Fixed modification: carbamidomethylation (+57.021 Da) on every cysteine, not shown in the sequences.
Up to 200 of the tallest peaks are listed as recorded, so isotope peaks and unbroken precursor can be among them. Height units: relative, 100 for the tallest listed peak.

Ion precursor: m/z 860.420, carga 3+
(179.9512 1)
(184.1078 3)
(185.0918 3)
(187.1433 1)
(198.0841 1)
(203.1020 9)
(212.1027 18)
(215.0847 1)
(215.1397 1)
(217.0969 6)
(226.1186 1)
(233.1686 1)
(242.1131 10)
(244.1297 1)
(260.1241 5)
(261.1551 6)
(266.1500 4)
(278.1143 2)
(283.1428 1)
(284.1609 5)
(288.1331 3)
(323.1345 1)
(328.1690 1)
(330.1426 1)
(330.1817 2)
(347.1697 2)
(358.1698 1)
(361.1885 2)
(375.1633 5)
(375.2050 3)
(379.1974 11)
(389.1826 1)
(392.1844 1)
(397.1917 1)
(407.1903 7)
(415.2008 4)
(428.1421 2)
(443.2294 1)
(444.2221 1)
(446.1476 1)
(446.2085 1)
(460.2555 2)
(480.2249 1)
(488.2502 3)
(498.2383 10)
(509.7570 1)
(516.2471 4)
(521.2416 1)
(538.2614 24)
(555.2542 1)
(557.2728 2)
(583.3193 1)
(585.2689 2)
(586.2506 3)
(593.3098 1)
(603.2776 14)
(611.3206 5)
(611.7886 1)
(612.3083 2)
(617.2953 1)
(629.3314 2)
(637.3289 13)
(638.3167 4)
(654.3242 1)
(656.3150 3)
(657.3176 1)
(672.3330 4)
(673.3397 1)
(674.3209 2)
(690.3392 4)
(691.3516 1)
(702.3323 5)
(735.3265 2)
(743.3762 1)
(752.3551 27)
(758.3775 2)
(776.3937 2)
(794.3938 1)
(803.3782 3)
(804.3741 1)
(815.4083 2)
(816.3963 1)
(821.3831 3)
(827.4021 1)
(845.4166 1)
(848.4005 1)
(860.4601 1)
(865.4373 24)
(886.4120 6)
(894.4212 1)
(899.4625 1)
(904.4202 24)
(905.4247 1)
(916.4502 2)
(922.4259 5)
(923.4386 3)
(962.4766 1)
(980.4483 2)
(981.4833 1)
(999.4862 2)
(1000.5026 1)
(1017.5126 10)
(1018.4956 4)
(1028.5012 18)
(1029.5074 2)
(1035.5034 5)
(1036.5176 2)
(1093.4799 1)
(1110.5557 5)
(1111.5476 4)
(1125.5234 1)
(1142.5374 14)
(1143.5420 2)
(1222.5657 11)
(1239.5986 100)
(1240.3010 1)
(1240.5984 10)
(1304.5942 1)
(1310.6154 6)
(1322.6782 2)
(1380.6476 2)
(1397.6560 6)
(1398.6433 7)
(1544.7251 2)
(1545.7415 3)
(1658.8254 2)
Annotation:
261.16 y2
538.26 y4
637.33 y5
752.36 y6
865.44 y7
1028.50 y8
1142.54 y9
1239.60 y10
1310.62 y11
1397.66 y12
1544.73 y13
203.10 b2
260.12 b3
407.19 b4
690.34 b7
821.38 b8
922.43 b9
1035.50 b10
244.13 y2-NH3
358.17 y3-NH3
521.24 y4-NH3
735.33 y6-NH3
848.40 y7-NH3
1125.52 y9-NH3
1222.57 y10-NH3
611.79 y10-NH3(2+)
1380.65 y12-NH3
185.09 b2-H2O
242.11 b3-H2O
389.18 b4-H2O
672.33 b7-H2O
803.38 b8-H2O
904.42 b9-H2O
1017.51 b10-H2O
379.20 a4
184.11 int. PN-CO
187.14 int. TI-CO
212.10 int. PN
215.14 int. TI
266.15 int. PSV-H2O
278.11 int. NY
284.16 int. PSV
375.16 int. PNY
415.20 int. PSVM
488.25 int. PNYL
516.25 int. PSVMT
603.28 int. PNYLD
629.33 int. PSVMTI
673.34 b7-H2O isotope
804.37 b8-H2O isotope
905.42 b9-H2O isotope
1029.51 y8 isotope
1143.54 y9 isotope
1240.60 y10 isotope
1545.74 y13 isotope
Shortlist:
1. TTGFPSVMTIFSAPNYLDVYNNK (secure)
Modified residues: none | Molecular formula: C118H175N27O36S | Calculated mass: 2578.2414 Da | Intensity explained: 76% | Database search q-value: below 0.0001 | Protein: Serine/threonine-protein phosphatase (SMACR_02648, A0A8S9A841) | Organism: Sordaria macrospora | Order not shown by the fragments: P5-V7, Y20-N21, N22-K23

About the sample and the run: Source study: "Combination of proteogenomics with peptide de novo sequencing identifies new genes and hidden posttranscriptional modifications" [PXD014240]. Species of origin: Sordaria macrospora. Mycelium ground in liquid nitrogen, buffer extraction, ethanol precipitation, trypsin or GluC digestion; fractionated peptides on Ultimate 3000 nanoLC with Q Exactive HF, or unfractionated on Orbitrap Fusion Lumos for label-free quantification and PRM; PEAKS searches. The sample: strain: R19027 (wild type); genotype: wild type; genome: PRJNA391581; material: mycelium; time: 7 days; medium: BMM liquid medium; method: trypsin digestion, pH 8. Proteolytic enzyme: trypsin.